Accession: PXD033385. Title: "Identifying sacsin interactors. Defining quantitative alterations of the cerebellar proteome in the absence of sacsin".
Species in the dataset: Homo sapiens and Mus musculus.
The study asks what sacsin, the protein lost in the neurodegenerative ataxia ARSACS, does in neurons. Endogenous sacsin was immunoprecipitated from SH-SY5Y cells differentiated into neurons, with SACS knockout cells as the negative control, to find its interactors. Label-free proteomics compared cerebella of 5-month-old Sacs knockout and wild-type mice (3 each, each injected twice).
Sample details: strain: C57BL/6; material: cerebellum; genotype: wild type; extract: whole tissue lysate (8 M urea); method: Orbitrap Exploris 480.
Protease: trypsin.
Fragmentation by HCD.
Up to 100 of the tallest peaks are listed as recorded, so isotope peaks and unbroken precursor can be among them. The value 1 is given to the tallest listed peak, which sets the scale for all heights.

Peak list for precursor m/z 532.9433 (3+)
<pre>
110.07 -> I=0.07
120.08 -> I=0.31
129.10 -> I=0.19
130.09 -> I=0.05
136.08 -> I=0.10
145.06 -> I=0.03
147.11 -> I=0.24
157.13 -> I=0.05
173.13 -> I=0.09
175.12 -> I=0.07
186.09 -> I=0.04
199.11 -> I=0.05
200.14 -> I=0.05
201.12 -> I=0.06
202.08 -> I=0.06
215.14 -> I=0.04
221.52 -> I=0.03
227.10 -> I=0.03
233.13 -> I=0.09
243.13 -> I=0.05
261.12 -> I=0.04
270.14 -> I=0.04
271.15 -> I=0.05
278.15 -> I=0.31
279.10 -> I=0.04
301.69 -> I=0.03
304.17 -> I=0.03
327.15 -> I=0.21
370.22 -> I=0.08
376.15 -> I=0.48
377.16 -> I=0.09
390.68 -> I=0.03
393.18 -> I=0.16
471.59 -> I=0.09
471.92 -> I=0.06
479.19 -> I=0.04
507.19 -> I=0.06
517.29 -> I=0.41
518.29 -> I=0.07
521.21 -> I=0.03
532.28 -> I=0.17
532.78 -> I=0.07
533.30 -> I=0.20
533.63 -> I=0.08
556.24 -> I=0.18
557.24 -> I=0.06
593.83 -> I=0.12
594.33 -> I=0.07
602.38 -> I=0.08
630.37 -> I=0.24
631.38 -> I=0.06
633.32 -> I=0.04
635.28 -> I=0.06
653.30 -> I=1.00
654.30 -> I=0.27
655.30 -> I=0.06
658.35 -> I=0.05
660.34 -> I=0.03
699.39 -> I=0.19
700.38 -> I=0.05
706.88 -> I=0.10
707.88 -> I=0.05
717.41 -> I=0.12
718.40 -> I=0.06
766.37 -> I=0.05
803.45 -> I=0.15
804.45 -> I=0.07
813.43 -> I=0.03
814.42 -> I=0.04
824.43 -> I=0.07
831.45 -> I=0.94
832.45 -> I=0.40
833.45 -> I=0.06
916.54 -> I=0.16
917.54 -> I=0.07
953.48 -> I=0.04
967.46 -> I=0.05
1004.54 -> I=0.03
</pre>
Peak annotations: 120.08 is Imm-F | 129.10 is y1-H2O | 130.09 is y1-NH3 | 136.08 is Imm-Y | 147.11 is y1 | 173.13 is internal IS-CO | 201.12 is internal IS | 202.08 is internal SN | 261.12 is y2-NH3 | 271.15 is b2 | 278.15 is y2 | 279.10 is internal YD | 327.15 is y5++ | 370.22 is b3 | 376.15 is y3-NH3 | 377.16 is y3-NH3 iso1 | 393.18 is y3 | 507.19 is internal PYDM | 517.29 is b4 | 518.29 is b4 iso1 | 556.24 is y4 | 557.24 is y4 iso1 | 630.37 is b5 | 635.28 is y5-H2O | 653.30 is y5 | 654.30 is y5 iso1 | 655.30 is y5 iso2 | 660.34 is b11++ | 699.39 is b6-H2O | 700.38 is b6-NH3 | 717.41 is b6 | 803.45 is a7 | 804.45 is a7 iso1 | 813.43 is b7-H2O | 814.42 is b7-NH3 | 831.45 is b7 | 832.45 is b7 iso1 | 833.45 is b7 iso2 | 967.46 is y8
Sequence: NRVFISNIPYDMK
Certainty: 0.99
PTMs: none
Chemical formula: C72H113N19O20S
Bonds covered: 11 of 12
Measured neutral mass: 1595.808 Da
Order taken from the database: N1-R2